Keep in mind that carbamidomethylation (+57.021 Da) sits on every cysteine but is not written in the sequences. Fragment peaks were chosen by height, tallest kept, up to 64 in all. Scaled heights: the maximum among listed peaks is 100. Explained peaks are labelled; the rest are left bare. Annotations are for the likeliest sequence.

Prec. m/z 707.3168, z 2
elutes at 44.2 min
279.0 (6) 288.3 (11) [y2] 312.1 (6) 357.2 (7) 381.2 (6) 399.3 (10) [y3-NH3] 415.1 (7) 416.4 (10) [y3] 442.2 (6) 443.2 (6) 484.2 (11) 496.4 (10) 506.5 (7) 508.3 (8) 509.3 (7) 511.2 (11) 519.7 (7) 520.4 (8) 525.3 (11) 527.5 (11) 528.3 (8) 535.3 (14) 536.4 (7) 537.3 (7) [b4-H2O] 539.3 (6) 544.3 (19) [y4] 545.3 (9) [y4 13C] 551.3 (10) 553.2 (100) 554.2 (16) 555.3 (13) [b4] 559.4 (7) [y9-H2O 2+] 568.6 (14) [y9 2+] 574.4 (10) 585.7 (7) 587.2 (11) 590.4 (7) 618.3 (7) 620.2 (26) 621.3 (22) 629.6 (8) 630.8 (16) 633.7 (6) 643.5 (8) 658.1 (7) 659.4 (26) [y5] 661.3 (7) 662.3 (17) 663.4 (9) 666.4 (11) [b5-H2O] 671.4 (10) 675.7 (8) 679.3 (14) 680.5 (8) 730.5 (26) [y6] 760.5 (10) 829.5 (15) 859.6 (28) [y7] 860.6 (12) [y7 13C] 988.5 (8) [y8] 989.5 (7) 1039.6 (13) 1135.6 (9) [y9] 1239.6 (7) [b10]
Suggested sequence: YDFEEADQQIR
Reliability: 99%
Modified residues: none
Calculated mass: 1412.6208 Da
Backbone bonds with an ion: 9 of 10
From protein: Prostaglandin F2alpha synthase (TCDM_00059, V5BT91)
Organism: Trypanosoma cruzi
Measured neutral mass: 1412.619 Da
Stretches of unproven order: Y1-D2

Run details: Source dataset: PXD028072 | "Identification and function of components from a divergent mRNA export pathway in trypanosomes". In terms of species, the sample is from Trypanosoma cruzi Dm28c. Recorded for this sample: strain: Dm28c; treatment: pull-down bait TceIF4AIII. Proteins were cut into peptides with trypsin. What were the spectra measured on? LTQ Orbitrap XL ETD. Expect fragment mass errors of up to 0.5 m/z.